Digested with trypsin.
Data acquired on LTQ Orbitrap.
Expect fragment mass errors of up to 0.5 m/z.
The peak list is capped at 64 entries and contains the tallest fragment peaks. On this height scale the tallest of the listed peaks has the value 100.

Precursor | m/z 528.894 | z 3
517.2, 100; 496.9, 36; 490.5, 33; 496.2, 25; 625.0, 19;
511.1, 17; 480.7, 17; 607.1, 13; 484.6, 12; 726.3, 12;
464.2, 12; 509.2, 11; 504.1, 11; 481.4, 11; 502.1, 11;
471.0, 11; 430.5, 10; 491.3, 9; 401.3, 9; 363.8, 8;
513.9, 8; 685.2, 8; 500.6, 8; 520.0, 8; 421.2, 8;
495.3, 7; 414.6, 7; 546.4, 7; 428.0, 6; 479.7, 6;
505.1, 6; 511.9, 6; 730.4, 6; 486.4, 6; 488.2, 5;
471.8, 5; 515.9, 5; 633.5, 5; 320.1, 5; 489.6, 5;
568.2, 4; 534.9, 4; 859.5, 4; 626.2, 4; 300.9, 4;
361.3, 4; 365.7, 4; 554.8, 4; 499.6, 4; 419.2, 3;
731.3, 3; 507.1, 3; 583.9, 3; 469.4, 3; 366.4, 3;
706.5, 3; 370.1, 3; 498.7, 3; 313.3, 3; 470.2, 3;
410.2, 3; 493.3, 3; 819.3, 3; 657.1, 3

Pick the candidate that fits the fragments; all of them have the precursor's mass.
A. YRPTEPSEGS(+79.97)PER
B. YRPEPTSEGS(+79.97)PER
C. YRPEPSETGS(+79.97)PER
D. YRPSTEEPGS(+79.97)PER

Choice C (YRPEPSETGS(+79.97)PER). Matches (b and y ions) = 10 for A, 12 for B, 18 for C and 11 for D.

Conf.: 99%
Interpreted peaks: 320.1 (b2), 363.8 (y6 2+), 401.3 (y3), 430.5 (b7 2+), 480.7 (b8 2+), 496.2 (p-H3PO4 3+), 509.2 (b9 2+), 546.4 (b4), 568.2 (y4), 726.3 (y6), 730.4 (b6), 731.3 (b6 isotope), 859.5 (b7)